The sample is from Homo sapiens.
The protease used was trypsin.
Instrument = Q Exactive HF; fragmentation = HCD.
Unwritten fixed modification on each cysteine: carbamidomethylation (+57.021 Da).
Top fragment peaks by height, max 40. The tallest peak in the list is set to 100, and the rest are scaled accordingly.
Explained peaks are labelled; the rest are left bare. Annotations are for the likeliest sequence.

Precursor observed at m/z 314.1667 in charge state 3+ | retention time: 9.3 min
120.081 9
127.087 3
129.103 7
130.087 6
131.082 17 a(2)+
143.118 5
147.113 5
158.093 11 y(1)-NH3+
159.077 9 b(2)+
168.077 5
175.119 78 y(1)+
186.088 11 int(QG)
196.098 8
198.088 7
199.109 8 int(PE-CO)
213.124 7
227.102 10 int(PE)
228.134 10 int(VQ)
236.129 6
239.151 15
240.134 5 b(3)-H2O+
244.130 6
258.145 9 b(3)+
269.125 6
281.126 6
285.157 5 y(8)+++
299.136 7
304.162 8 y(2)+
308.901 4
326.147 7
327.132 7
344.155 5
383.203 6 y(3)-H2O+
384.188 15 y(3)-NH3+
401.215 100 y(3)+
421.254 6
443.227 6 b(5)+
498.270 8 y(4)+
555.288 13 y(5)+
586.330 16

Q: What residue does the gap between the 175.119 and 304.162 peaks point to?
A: Gap of 129.043 observed, consistent with residue mass 129.043 for glutamate (E).

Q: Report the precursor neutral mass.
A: Using (m/z − 1.00728) × 3, the mass is 939.478 Da.

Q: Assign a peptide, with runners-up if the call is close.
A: SAVQGPPER
Reliability: firm
Not ruled out: none